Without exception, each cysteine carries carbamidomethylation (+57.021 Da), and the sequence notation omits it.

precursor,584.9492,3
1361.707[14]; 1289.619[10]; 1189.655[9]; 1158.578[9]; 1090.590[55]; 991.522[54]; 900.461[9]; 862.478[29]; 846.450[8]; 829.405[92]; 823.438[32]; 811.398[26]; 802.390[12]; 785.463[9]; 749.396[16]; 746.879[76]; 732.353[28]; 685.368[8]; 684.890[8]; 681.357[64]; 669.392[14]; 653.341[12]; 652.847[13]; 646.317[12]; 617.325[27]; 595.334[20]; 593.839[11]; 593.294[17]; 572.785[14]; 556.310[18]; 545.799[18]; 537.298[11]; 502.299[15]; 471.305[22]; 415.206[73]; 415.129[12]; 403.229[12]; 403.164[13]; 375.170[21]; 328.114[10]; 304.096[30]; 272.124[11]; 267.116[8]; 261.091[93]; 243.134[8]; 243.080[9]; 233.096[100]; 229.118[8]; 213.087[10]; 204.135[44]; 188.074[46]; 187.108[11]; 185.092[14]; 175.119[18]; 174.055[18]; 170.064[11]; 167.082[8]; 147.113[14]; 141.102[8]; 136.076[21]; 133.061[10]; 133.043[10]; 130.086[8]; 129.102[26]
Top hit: MEMGDVVELRPYEGK
Chance of being right: 0.99
Cleavages seen: 12 of 14; Source protein: Aconitate hydratase B (acnB, Q0K3Q9); Position in protein: 303-317; Protein's organism: Cupriavidus necator; Measured neutral mass: 1751.826 Da
Annotation:
1361.707[14] = y12; 1289.619[10] = ?; 1189.655[9] = y10; 1158.578[9] = ?; 1090.590[55] = y9; 991.522[54] = y8; 900.461[9] = ?; 862.478[29] = y7; 846.450[8] = ?; 829.405[92] = ?; 823.438[32] = ?; 811.398[26] = y14 2+; 802.390[12] = y14-H2O 2+; 785.463[9] = ?; 749.396[16] = y6; 746.879[76] = y13 2+; 732.353[28] = ?; 685.368[8] = ?; 684.890[8] = ?; 681.357[64] = y12 2+; 669.392[14] = ?; 653.341[12] = ?; 652.847[13] = y11 2+; 646.317[12] = ?; 617.325[27] = ?; 595.334[20] = y10 2+; 593.839[11] = ?; 593.294[17] = y5; 572.785[14] = ?; 556.310[18] = ?; 545.799[18] = y9 2+; 537.298[11] = ?; 502.299[15] = ?; 471.305[22] = ?; 415.206[73] = ?; 415.129[12] = ?; 403.229[12] = ?; 403.164[13] = internal MGDV; 375.170[21] = ?; 328.114[10] = ?; 304.096[30] = internal MGD; 272.124[11] = internal GDV; 267.116[8] = ?; 261.091[93] = b2; 243.134[8] = internal EL; 243.080[9] = b2-H2O; 233.096[100] = a2; 229.118[8] = internal VE; 213.087[10] = ?; 204.135[44] = y2; 188.074[46] = ?; 187.108[11] = y2-NH3; 185.092[14] = ?; 175.119[18] = ?; 174.055[18] = ?; 170.064[11] = ?; 167.082[8] = ?; 147.113[14] = y1; 141.102[8] = ?; 136.076[21] = Y immonium; 133.061[10] = ?; 133.043[10] = ?; 130.086[8] = y1-NH3; 129.102[26] = y1-H2O

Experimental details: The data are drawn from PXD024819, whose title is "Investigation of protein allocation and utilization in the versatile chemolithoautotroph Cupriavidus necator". Organism(s): Cupriavidus necator H16. Protein cleavage by trypsin. Instrument: Q Exactive HF (fragmentation by HCD).